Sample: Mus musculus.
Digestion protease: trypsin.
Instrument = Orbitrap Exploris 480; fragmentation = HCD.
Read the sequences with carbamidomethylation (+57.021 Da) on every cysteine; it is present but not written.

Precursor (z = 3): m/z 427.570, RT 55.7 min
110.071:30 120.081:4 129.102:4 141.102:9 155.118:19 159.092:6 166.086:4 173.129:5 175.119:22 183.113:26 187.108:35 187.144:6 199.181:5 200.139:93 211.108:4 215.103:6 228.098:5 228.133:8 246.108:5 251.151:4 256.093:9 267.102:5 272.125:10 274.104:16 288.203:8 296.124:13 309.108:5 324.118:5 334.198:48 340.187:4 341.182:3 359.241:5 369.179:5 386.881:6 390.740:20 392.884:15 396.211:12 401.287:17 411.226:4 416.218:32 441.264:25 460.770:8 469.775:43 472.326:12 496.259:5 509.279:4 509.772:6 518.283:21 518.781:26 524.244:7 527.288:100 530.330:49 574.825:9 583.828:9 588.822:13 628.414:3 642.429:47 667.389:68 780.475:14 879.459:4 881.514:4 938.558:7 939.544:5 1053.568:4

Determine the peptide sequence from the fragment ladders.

Given a precursor m/z of 427.570 and a charge of 3+, the neutral mass equals 1279.688 Da.

Reading the y ions from the C-terminus, with water plus a proton (19.018) as the start:
y1 175.119: +156.101 = R
y2 288.203: +113.084 = L/I
y3 401.287: +113.084 = L/I
y4 530.330: +129.043 = E
y5 667.389: +137.059 = H
y6 780.475: +113.086 = L/I
y7 881.514: +101.039 = T
y9 1053.568: +172.054 = a gap that could be D + G
Last y -> MH+ (whole peptide): 227.13 = a gap that could be A + R, or L/I + N, or Q + V

The steps fix [227.13][172.054]TLHELLR, where a mass stands for residues that they leave open. I and L are not distinguished.

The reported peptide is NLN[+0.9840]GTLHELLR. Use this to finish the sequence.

227.13: NL, 227.127 by calculation
172.054: N[+0.9840]G, 172.048 by calculation
Total: 1279.688 Da calculated, 1279.688 Da from the precursor.

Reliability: 99%
Labelled peaks: 175.119 y1; 288.203 y2; 401.287 y3; 530.330 y4; 667.389 y5; 334.198 y5++; 780.475 y6; 390.740 y6++; 881.514 y7; 441.264 y7++; 469.775 y8++; 1053.568 y9; 527.288 y9++; 583.828 y10++; 228.133 b2; 460.770 y8-H2O++; 518.283 y9-H2O++; 574.825 y10-H2O++; 211.108 b2-NH3; 200.139 a2; 251.151 int LH; 256.093 int N[+0.9840]GT-H2O; 274.104 int N[+0.9840]GT; 110.071 imm H; 518.781 y9-H2O++ iso1